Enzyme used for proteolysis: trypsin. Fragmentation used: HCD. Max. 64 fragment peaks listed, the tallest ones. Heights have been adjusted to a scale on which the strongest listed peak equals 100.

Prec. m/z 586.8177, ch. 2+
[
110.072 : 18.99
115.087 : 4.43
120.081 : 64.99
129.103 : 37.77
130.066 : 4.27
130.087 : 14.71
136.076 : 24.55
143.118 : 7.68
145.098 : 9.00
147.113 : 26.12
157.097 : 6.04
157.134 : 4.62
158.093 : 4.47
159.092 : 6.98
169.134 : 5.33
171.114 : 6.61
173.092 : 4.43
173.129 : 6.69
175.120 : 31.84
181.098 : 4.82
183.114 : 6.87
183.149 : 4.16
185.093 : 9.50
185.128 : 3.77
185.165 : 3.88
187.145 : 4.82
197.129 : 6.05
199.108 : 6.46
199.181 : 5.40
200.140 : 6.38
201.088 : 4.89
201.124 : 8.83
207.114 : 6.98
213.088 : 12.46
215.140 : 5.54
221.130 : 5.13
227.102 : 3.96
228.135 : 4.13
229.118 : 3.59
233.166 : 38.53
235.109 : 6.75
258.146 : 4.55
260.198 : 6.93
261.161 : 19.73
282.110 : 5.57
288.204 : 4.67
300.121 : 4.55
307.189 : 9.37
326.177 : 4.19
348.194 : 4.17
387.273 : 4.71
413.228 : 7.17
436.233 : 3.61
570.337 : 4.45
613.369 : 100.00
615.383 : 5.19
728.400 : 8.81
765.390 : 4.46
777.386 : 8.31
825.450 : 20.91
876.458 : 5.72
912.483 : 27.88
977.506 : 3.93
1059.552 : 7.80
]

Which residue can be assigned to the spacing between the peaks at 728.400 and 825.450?
The residue mass of proline (P) is 97.053, which matches the gap of 97.050.

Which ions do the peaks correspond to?
120.081 F immonium
157.097 SP-CO internal
158.093 y1-NH3
175.120 y1
185.093 SP internal
199.108 PE-CO internal
201.124 EV-CO internal
207.114 FS-CO internal
213.088 PD internal
227.102 PE internal
229.118 EV internal
233.166 a2
235.109 FS internal
261.161 b2
282.110 SPD-H2O internal
288.204 y2
300.121 SPD internal
307.189 y5 2+
348.194 b3
387.273 y3
413.228 y7 2+
613.369 y5
728.400 y6
825.450 y7
912.483 y8
1059.552 y9

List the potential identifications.
IFSPDPEVIR
Confidence: 99%
Other contenders: n/a

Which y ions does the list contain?
y1, y2, y3, y5, y6, y7, y8 and y9.